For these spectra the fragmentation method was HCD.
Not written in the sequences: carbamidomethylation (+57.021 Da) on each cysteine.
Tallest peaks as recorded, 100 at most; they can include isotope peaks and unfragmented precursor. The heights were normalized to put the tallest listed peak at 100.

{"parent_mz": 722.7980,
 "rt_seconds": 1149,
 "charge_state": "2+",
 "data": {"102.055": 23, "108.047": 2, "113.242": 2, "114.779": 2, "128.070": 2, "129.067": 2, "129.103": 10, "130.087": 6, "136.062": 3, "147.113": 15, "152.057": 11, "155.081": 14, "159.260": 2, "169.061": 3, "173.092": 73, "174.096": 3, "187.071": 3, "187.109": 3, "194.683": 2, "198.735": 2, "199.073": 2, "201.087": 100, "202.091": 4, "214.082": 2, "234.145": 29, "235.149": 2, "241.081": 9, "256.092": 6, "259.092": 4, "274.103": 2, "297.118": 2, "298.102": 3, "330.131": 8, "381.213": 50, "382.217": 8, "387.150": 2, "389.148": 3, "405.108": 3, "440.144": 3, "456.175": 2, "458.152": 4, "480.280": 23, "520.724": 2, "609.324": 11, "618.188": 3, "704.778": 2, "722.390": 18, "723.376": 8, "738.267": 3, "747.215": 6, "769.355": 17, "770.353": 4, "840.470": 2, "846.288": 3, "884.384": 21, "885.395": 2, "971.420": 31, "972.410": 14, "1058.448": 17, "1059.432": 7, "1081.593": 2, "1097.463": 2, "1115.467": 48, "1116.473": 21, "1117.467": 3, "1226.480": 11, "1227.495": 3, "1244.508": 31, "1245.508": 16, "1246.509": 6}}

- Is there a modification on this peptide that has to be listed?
  No, none.

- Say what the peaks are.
  y1 (147.113), y2 (234.145), y3 (381.213), y4 (480.280), y5 (609.324), y6 (769.355), y7 (884.384), y8 (971.420), y9 (1058.448), y10 (1115.467), y11 (1244.508), b2 (201.087), b3 (330.131), b4 (387.150), y1-H2O (129.103), y1-NH3 (130.087), y9-H2O++ (520.724), y10-H2O (1097.463), b5-H2O (456.175), a2 (173.092), EG-H2O internal (169.061), EG internal (187.071), EE-H2O internal (241.081), EGS-H2O internal (256.092), EE internal (259.092), EGS internal (274.103), CEV internal (389.148), DCE internal (405.108), imm. E (102.055), a2 iso1 (174.096), b2 iso1 (202.091), y2 iso1 (235.149), y3 iso1 (382.217), y6 iso1 (770.353), y7 iso1 (885.395), y10 iso1 (1116.473), y10 iso2 (1117.467), y11 iso1 (1245.508), y11 iso2 (1246.509)

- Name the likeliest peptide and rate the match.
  {"AEEGSSDCEVFSK": 0.99}

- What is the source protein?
  Heat shock 70 kDa protein 4 (HSPA4, P34932), residues 410 to 422.

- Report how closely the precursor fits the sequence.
  By calculation the m/z is 722.7985, which means an error of -0.7 ppm.

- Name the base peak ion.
  m/z 201.087: b2, the first 2 residues (AE), charge 1+.